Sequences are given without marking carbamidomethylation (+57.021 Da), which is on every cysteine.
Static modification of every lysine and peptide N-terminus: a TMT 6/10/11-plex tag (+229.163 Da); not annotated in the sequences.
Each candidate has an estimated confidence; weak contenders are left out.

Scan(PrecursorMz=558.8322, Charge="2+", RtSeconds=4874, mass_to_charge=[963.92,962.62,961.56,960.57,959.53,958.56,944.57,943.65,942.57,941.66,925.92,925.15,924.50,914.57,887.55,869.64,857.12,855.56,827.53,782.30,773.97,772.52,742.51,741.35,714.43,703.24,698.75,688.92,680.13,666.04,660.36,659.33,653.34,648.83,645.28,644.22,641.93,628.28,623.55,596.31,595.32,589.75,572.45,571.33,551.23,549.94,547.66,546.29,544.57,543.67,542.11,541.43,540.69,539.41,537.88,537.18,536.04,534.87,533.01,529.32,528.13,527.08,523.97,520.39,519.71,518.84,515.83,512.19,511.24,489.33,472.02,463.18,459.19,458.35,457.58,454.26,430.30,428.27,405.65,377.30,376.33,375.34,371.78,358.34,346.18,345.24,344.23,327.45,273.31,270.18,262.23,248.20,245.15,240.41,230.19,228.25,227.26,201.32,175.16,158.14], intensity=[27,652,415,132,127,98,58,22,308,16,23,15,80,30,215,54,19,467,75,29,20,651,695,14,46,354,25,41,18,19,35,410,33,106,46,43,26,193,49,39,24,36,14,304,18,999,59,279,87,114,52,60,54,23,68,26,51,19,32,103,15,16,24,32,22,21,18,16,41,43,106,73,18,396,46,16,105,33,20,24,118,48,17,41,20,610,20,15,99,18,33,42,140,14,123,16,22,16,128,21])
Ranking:
1. DIIGNISR [99%]
Formula: C45[13C]4H86N13[15N]O15
Monoisotopic mass: 1115.6502 Da
Error: -0.3 ppm
Matched intensity: 58%
Bond coverage: 7 of 7
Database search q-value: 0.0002
Protein: Nucleolar GTP-binding protein 1 (PAPYR_7675, A0ABQ8UF03)
Protein positions: 104-111
Residues whose order the peaks leave open: none
Labelled peaks: 175.16 = y(1) +R | 262.23 = y(2) +S | 375.34 = y(3) +I | 489.33 = y(4) +N | 546.29 = y(5) +G | 659.33 = y(6) +I | 772.52 = y(7) +I | 345.24 = b(1) +D | 458.35 = b(2) +I | 571.33 = b(3) +I | 628.28 = b(4) +G | 742.51 = b(5) +N | 855.56 = b(6) +I | 942.57 = b(7) +S | 158.14 = y(1)-17 | 358.34 = y(3)-17 | 529.32 = y(5)-17 | 924.50 = b(7)-18 | 430.30 = a(2) | 714.43 = a(5) | 827.53 = a(6) | 914.57 = a(7) | 245.15 = y(2)-17 or y(4)^2 | 549.94 = precursor-18^2 | 459.19 = b(2)+i | 572.45 = b(3)+i | 660.36 = y(6)+i | 943.65 = b(7)+i

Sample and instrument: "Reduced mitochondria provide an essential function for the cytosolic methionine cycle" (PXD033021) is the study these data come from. Sample species: Paratrimastix pyriformis. The sample: material: cells; tmt channels: differential centrifugation subcellular fractions (LOPIT). The peptides come from proteins digested with trypsin. Run on Orbitrap Fusion, fragmented with CID. MS2 resolution: low (0.5 m/z tolerance).